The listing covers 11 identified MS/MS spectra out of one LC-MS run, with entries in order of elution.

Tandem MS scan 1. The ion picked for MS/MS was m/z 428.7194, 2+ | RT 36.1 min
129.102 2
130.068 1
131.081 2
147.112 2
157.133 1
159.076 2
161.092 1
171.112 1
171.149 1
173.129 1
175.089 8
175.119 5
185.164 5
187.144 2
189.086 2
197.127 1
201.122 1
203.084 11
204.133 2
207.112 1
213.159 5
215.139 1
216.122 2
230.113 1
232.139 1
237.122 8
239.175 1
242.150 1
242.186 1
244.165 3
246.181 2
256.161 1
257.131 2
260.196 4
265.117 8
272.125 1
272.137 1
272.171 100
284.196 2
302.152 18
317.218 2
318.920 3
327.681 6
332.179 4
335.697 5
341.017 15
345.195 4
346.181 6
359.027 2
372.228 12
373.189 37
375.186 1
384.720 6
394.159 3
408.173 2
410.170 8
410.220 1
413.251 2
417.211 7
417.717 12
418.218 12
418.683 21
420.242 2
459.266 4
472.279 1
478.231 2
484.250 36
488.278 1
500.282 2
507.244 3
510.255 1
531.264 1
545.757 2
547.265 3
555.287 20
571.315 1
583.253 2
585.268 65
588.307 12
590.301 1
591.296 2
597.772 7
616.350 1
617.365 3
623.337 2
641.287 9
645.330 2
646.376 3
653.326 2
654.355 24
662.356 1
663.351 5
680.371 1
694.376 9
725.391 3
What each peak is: y1 (175.119), y2 (272.171), y4 (484.250), y5 (555.287), y6 (654.355), y6^2 (327.681), y7 (725.391), b2 (203.084), b3 (302.152), b4 (373.189), b6 (585.268), a2 (175.089), a4 (345.195), AV internal (171.112), AVA internal (242.150)
First choice: MAVAPDPR
Certainty: confident
Backbone bonds with an ion: 6 of 7

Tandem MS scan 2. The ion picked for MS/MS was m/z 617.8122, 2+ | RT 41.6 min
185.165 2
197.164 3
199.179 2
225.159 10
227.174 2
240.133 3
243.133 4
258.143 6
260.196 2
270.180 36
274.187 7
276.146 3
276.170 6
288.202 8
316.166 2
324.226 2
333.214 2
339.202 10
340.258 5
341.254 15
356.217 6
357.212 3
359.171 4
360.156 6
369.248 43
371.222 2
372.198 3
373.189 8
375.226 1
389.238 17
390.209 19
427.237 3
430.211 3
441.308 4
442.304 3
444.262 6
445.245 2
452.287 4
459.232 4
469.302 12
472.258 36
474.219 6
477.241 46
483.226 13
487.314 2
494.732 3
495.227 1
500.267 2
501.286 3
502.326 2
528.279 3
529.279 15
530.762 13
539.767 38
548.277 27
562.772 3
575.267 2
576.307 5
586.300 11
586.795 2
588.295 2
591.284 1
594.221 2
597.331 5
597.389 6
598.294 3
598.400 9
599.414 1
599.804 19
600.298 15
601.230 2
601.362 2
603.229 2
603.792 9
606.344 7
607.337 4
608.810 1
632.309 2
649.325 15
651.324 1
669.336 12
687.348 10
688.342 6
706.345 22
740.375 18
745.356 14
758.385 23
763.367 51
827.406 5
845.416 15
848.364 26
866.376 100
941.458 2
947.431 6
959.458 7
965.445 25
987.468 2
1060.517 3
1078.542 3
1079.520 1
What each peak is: y3 (390.209), y4 (477.241), y5 (548.277), y6 (649.325), y7 (706.345), y8 (763.367), y9 (866.376), y10 (965.445), y10^2 (483.226), y11^2 (539.767), b3 (270.180), b4 (369.248), b5 (472.258), b6 (529.279), b7 (586.300), b8 (687.348), b9 (758.385), b10 (845.416), b11 (959.458), y3-H2O (372.198), y4-H2O (459.232), y7-H2O (688.342), y8-H2O (745.356), y9-H2O (848.364), y10-H2O (947.431), y10-H2O^2 (474.219), y11-H2O^2 (530.762), b8-H2O (669.336), b9-H2O (740.375), b10-H2O (827.406), a4 (341.254), a5 (444.262), a6 (501.286), precursor-H2O^2 (608.810), LVC internal (316.166), LVCG internal (373.189)
First choice: GVLVCGGTASNTR
Certainty: confident
Backbone bonds with an ion: 10 of 12

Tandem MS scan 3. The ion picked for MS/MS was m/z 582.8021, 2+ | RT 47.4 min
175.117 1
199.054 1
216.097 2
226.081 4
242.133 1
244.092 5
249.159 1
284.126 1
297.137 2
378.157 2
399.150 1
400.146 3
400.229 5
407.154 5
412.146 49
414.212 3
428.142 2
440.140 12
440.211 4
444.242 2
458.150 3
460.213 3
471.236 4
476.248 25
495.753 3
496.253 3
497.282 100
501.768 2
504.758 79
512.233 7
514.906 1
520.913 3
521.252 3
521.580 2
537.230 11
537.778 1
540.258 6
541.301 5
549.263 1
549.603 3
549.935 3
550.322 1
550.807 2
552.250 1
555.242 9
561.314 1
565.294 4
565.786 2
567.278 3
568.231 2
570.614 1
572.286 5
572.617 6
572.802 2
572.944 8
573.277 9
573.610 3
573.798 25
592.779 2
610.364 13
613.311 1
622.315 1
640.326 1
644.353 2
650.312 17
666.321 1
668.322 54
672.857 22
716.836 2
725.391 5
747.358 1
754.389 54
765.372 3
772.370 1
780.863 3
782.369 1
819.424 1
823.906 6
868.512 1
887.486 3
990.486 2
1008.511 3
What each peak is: y1 (175.117), y4 (400.229), y5 (497.282), y6 (610.364), y7 (725.391), y9^2 (476.248), y10 (1008.511), y10^2 (504.758), b5 (440.211), b6 (555.242), b7 (668.322), b8 (765.372), b11 (990.486), y10-H2O^2 (495.753), b6-H2O (537.230), b7-H2O (650.312), b8-H2O (747.358), a7 (640.326), precursor-H2O^2 (573.798), GPE internal (284.126), GPED internal (399.150), y10-H2O^2 isotope (496.253)
First choice: GVGPEDLPPGAR
Certainty: confident
Backbone bonds with an ion: 7 of 11

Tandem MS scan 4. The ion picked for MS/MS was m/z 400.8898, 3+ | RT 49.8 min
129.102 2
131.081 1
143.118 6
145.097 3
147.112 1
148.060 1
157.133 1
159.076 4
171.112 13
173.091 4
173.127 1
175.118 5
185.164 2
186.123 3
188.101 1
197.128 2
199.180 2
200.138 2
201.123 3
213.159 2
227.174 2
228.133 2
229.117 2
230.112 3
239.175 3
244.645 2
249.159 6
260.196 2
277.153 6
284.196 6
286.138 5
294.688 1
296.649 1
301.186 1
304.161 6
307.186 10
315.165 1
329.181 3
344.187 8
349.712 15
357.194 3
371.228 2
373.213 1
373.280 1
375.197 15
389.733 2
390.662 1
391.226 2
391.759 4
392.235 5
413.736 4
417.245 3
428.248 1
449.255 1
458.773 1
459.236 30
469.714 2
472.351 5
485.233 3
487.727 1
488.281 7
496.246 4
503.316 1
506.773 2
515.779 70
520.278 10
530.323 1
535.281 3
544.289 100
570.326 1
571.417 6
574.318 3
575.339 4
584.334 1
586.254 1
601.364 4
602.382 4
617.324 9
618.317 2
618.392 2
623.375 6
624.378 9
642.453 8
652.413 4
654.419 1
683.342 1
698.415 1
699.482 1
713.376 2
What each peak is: y1 (175.118), y2 (304.161), y3 (375.197), y3^2 (188.101), y4 (488.281), y4^2 (244.645), y5 (617.324), y6^2 (373.213), y8^2 (459.236), y9^2 (515.779), y9^3 (344.187), y10^2 (544.289), b2 (171.112), b3 (284.196), b6 (584.334), b7 (713.376), b7^2 (357.194), b8^2 (413.736), b9^2 (449.255), y9-H2O^2 (506.773), y10-H2O^2 (535.281), a2 (143.118), GK internal (186.123), LD-CO internal (201.123), LD internal (229.117), GLD internal (286.138), GKE internal (315.165), KEL internal (371.228), GKEL internal (428.248)
First choice: LGLDGKELAER
Certainty: confident
Backbone bonds with an ion: 9 of 10

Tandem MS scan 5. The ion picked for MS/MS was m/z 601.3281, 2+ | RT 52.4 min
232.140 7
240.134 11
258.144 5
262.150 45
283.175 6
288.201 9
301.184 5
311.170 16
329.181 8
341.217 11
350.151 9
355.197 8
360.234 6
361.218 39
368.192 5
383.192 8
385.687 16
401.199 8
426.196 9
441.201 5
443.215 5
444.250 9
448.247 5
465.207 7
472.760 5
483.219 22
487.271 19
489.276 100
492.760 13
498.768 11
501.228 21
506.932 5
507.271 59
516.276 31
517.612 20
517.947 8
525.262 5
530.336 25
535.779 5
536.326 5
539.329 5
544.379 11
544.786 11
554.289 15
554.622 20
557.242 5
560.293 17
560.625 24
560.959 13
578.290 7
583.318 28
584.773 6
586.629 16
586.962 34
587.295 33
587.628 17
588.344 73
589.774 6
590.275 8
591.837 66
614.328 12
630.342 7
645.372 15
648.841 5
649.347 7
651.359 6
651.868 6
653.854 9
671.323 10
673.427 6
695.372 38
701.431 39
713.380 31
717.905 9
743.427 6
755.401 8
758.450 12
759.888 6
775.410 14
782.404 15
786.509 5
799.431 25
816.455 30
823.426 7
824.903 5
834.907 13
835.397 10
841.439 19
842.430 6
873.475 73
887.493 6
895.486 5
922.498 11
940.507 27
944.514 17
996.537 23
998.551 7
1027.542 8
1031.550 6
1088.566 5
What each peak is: y2 (262.150), y3 (361.218), y4 (489.276), y5 (588.344), y6 (701.431), y7 (816.455), y8 (873.475), y9 (944.514), y9^2 (472.760), y10 (1031.550), y10^2 (516.276), y11 (1088.566), y11^2 (544.786), b3 (258.144), b4 (329.181), b6 (501.228), b8 (713.380), b9 (841.439), b10 (940.507), b11 (1027.542), y7-NH3 (799.431), y10-H2O^2 (507.271), y11-H2O^2 (535.779), b3-H2O (240.134), b4-H2O (311.170), b5-H2O (368.192), b6-H2O (483.219), b8-H2O (695.372), b9-H2O (823.426), b10-H2O (922.498), a4 (301.184), LVQ internal (341.217)
First choice: LGSAGDLVQVSR
Certainty: confident
Backbone bonds with an ion: 11 of 11

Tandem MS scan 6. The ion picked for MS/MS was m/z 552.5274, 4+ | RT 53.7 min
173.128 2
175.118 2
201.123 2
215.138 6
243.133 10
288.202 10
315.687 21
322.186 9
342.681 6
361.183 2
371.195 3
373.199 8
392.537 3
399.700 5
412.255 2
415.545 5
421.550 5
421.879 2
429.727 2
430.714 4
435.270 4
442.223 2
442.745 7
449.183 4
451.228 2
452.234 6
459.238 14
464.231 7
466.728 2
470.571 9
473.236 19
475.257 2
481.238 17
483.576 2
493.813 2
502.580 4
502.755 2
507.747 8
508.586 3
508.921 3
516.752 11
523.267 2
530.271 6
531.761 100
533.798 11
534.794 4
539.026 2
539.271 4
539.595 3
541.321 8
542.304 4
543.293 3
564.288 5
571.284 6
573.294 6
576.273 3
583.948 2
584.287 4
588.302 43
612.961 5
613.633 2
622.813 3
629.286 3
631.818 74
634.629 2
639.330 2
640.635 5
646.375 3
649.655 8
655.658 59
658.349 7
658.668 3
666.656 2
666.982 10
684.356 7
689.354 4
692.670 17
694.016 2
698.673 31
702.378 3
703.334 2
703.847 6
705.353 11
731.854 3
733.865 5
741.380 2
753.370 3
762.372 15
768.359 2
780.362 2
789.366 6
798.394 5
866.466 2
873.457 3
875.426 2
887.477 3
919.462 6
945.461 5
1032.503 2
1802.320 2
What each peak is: y1 (175.118), y2 (288.202), y5^2 (315.687), y6^2 (373.199), y7^2 (430.714), y8^2 (481.238), y9^2 (531.761), y10^2 (588.302), y10^3 (392.537), y11^2 (631.818), y11^3 (421.550), y12^2 (705.353), y12^3 (470.571), y13^2 (733.865), y14^2 (762.372), y14^3 (508.586), y16^2 (875.426), y16^3 (583.948), y17^3 (612.961), y18^3 (655.658), y19^3 (698.673), b2 (243.133), b6 (684.356), b6^2 (342.681), b7 (741.380), b7^2 (371.195), b8 (798.394), b8^2 (399.700), b9 (945.461), b9^2 (473.236), b10 (1032.503), b10^2 (516.752), b11^2 (573.294), b14^2 (731.854), b15^2 (789.366), b18^3 (640.635), y11-H2O^2 (622.813), y14-H2O^2 (753.370), b9-H2O^2 (464.231), b10-H2O^2 (507.747), b11-H2O^2 (564.288), b15-H2O^2 (780.362), a2 (215.138), SI-CO internal (173.128), SI internal (201.123), y14^3 isotope (508.921), y16^3 isotope (584.287)
First choice: IEKSPEGGFSITTDDGREIR
Certainty: confident
Backbone bonds with an ion: 16 of 19

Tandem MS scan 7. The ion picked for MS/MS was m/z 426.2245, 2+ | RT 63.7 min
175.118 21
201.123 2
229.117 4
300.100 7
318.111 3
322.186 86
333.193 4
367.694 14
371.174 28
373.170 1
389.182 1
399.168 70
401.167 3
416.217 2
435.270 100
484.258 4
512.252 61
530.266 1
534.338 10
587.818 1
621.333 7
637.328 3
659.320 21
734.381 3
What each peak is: y1 (175.118), y2 (322.186), y3 (435.270), y4 (534.338), y5^2 (333.193), b3 (318.111), b5 (530.266), b3-H2O (300.100), b4-H2O (399.168), b5-H2O (512.252), b6-H2O (659.320)
First choice: EGMVLFR
Certainty: confident
Backbone bonds with an ion: 5 of 6

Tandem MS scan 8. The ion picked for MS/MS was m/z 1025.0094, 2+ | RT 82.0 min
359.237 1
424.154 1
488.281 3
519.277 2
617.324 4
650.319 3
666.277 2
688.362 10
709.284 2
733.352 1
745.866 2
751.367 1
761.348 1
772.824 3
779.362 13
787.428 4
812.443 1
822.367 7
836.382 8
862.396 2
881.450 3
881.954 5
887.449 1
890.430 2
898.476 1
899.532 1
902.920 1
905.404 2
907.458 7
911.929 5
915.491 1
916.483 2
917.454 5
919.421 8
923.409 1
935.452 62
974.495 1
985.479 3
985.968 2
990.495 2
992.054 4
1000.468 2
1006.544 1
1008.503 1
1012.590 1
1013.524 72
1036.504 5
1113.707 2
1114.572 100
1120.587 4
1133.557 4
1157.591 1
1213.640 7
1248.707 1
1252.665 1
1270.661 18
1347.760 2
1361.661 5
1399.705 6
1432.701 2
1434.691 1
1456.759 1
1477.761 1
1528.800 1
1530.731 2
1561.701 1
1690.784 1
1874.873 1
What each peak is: y3 (359.237), y4 (488.281), y5 (617.324), y6 (688.362), y7 (787.428), y9 (1013.524), y10 (1114.572), y11 (1213.640), y12 (1270.661), y13 (1399.705), y14 (1530.731), y16^2 (911.929), b4 (519.277), b5 (650.319), b6 (779.362), b7 (836.382), b8 (935.452), b9 (1036.504), b10 (1133.557), b12 (1361.661), b13 (1432.701), b15 (1690.784), y16-H2O^2 (902.920), b6-H2O (761.348), a6 (751.367), a8 (907.458), a9 (1008.503), YEM internal (424.154)
First choice: IIYEMEGVTPEVAEEALR
Certainty: confident
Backbone bonds with an ion: 13 of 17

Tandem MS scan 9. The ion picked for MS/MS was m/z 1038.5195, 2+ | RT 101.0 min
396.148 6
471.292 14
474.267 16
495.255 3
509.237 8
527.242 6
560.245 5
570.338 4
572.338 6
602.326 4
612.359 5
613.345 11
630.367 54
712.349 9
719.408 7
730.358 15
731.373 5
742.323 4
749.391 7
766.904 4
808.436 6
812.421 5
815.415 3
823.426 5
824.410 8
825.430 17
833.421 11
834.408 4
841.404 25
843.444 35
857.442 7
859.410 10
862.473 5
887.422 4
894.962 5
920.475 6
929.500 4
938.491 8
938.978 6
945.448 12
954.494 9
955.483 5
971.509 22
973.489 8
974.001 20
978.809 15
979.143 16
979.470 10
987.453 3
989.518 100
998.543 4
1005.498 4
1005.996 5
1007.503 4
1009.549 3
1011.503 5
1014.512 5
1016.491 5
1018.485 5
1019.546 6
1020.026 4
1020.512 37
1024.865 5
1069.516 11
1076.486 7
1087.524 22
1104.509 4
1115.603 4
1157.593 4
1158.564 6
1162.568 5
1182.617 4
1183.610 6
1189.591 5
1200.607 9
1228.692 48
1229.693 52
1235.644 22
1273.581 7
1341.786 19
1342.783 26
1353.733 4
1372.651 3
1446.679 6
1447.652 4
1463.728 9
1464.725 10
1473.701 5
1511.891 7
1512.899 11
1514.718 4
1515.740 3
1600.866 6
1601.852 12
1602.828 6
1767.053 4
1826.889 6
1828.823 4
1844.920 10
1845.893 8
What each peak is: y4 (474.267), y5 (630.367), y8 (989.518), y16^2 (894.962), y17^2 (938.491), y18^2 (974.001), b9 (859.410), b11 (1087.524), b12 (1200.607), b14 (1446.679), b17 (1844.920), y5-H2O (612.359), y5-NH3 (613.345), y8-H2O (971.509), y15-H2O^2 (857.442), b6-H2O (527.242), b9-H2O (841.404), b10-H2O (954.494), b10-NH3 (955.483), b11-H2O (1069.516), b17-H2O (1826.889)
First choice: EASGSISQVIDLMDRLEGR
Certainty: confident
Backbone bonds with an ion: 9 of 18

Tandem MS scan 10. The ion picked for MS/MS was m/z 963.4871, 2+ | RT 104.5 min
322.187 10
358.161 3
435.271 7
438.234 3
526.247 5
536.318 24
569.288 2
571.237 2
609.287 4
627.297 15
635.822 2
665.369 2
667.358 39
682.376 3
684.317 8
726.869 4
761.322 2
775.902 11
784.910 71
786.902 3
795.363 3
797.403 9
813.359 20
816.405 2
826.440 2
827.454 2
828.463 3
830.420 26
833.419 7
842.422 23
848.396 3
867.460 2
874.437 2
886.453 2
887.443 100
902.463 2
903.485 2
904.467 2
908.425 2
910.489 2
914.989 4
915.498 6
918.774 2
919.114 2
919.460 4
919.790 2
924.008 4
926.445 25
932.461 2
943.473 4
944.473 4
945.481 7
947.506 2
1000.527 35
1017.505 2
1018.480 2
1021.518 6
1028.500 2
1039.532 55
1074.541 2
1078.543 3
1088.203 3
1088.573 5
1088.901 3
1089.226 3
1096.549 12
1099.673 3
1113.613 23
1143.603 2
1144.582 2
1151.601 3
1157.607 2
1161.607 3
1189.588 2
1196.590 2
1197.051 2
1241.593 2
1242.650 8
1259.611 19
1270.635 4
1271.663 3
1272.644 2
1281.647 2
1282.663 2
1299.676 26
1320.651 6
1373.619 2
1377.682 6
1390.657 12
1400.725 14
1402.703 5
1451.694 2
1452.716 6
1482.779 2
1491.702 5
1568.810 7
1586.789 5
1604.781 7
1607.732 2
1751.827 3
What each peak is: y2 (322.187), y3 (435.271), y4 (536.318), y5 (667.358), y6 (830.420), y7 (887.443), y8 (1000.527), y9 (1113.613), y10 (1242.650), y11 (1299.676), y12 (1400.725), y14 (1568.810), y14^2 (784.910), y15^2 (842.422), b3 (358.161), b5 (526.247), b6 (627.297), b7 (684.317), b8 (813.359), b9 (926.445), b10 (1039.532), b11 (1096.549), b12 (1259.611), b13 (1390.657), b14 (1491.702), b15 (1604.781), y14-H2O^2 (775.902), y15-H2O^2 (833.419), b6-H2O (609.287), b9-H2O (908.425), b10-H2O (1021.518), b11-H2O (1078.543), b12-H2O (1241.593), b15-H2O (1586.789), PATGEL internal (569.288)
First choice: LEDPATGELLGYMTIFR
Certainty: confident
Backbone bonds with an ion: 13 of 16

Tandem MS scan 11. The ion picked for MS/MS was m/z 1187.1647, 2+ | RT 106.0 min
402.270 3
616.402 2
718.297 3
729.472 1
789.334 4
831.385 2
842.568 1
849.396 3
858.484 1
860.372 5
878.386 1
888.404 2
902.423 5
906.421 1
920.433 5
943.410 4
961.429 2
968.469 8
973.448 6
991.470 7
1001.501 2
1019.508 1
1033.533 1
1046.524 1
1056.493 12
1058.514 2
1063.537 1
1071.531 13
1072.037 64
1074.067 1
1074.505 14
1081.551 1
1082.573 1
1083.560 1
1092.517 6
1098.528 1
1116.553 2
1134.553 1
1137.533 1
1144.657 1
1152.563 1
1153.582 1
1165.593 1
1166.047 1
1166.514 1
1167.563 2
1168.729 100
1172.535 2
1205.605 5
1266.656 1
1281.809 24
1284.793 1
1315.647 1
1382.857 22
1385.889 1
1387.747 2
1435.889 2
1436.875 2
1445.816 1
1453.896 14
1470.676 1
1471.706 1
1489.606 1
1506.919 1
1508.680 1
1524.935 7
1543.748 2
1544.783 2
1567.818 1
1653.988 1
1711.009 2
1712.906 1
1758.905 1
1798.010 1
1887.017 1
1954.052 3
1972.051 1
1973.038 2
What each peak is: y4 (402.270), y6 (616.402), y8 (842.568), y11 (1168.729), y12 (1281.809), y13 (1382.857), y14 (1453.896), y15 (1524.935), y17 (1711.009), b8 (849.396), b9 (920.433), b10 (991.470), b11 (1092.517), b12 (1205.605), b19 (1972.051), y14-H2O (1435.889), y14-NH3 (1436.875), y15-H2O (1506.919), b8-H2O (831.385), b9-H2O (902.423), b11-H2O (1074.505), b19-H2O (1954.052), b19 isotope (1973.038)
First choice: ISVEFSGEAATLPTQIITIAALK
Certainty: confident
Backbone bonds with an ion: 9 of 22

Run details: The protease here was trypsin. The spectra come from LTQ Orbitrap Velos, and fragmentation was by CID.